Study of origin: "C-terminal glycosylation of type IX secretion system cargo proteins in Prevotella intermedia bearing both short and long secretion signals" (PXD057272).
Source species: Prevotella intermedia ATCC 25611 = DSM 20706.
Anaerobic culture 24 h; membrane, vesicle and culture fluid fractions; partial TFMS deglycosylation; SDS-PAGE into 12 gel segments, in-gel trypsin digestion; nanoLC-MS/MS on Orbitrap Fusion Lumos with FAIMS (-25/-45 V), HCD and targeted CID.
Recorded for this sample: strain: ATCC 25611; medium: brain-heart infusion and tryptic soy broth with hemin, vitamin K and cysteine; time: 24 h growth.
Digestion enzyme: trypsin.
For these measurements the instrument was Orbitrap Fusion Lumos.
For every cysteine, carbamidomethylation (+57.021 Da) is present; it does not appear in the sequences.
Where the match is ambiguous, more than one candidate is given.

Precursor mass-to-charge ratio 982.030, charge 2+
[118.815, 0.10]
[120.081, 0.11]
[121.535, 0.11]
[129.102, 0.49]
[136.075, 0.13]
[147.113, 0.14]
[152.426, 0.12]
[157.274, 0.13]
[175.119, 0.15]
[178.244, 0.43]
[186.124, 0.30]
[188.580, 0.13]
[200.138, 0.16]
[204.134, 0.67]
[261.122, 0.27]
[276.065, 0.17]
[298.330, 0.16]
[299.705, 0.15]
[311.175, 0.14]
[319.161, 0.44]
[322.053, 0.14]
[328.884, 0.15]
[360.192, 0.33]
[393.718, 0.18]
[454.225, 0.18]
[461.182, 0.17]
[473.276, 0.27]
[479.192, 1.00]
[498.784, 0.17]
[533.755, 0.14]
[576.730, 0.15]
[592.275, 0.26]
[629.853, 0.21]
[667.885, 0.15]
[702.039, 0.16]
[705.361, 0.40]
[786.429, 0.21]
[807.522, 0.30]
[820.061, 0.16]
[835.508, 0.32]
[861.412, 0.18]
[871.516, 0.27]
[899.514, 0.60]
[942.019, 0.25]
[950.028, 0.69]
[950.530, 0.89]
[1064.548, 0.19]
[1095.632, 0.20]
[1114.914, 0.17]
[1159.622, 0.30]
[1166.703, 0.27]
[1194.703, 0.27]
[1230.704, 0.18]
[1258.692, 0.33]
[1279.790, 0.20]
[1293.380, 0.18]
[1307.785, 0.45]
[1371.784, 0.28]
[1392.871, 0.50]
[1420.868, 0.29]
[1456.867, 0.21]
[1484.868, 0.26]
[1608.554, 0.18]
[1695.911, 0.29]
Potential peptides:
#1 RALGIQM[Oxidation]IPYVLICDGK (0.99)
Mods: oxidation on M7
Chemical formula: C87H147N23O24S2
Monoisotopic mass: 1962.0431 Da
Share of listed intensity explained: 62%
Bond coverage: 10 of 16
Order taken from the database: R1-M7
Fragment matches: y1-18 at 129.10; imm Y at 136.08; y1 at 147.11; y2-18 at 186.12; y2 at 204.13; y3 at 319.16; int. PYV at 360.19; y4-18 at 461.18; int. IPYV at 473.28; y4 at 479.19; b9^2 at 498.78; y5 at 592.28; b11^2 at 629.85; y6 at 705.36; b7 at 786.43; a8 at 871.52; b8 at 899.51; precursor-64^2 at 950.03; precursor-64^2 isotope at 950.53; y9 at 1064.55; b10-64 at 1095.63; b10 at 1159.62; b11-64 at 1194.70; a11 at 1230.70; b11 at 1258.69; b12-64 at 1307.79; b12 at 1371.78; b13-64 at 1420.87; a13 at 1456.87; b13 at 1484.87